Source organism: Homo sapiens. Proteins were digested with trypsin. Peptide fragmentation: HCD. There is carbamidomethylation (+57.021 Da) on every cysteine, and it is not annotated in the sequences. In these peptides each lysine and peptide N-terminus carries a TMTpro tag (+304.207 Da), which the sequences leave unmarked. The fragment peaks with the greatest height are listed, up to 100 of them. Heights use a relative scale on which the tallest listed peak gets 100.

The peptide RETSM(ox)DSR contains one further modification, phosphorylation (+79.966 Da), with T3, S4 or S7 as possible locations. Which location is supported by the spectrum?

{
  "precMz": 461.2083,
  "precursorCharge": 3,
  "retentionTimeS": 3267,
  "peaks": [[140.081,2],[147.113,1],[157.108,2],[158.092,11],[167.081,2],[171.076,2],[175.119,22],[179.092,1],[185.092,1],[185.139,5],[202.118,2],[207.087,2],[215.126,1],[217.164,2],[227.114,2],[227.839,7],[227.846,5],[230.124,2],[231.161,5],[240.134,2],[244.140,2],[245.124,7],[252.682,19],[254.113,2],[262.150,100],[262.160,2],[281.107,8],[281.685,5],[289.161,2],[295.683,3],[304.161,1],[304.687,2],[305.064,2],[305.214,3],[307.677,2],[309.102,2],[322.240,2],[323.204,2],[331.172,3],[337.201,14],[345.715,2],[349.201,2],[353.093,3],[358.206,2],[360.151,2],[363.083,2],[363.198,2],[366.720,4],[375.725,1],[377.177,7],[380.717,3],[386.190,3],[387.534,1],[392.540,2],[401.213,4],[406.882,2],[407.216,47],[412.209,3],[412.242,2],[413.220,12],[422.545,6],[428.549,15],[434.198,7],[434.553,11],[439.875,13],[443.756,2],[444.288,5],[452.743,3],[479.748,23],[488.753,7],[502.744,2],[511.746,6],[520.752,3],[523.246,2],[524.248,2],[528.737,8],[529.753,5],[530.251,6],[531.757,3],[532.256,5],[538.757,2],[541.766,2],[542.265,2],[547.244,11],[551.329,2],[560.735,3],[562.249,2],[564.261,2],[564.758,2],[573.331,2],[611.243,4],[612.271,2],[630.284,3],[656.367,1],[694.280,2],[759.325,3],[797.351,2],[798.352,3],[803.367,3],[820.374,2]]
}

The observation of b3++ at 386.190 and y5 at 611.243 is consistent with T3 and inconsistent with S4. What is seen for y2 at 262.150, y3 at 377.177 and y5 at 611.243 fits T3 and does not fit S7. site: T3 | peptide: RET(ph)SM(ox)DSR.

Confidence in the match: 99%
Peak labels: 175.119 y1 +R | 262.150 y2 +S | 377.177 y3 +D | 611.243 y5 +SM(ox) | 231.161 b1++ +R | 295.683 b2++ +E | 386.190 b3++ +T(ph) | 560.735 b6++ +SM(ox)D | 157.108 y1-H2O | 158.092 y1-NH3 | 244.140 y2-H2O | 245.124 y2-NH3 | 360.151 y3-NH3 | 547.244 y5-CH4SO | 694.280 y6-H3PO4 | 573.331 b2-NH3 | 337.201 b3-H3PO4++ | 380.717 b4-H3PO4++ | 511.746 b6-H3PO4++ | 428.549 precursor-H3PO4+++ | 439.875 precursor-CH4SO+++ | 305.214 intact tag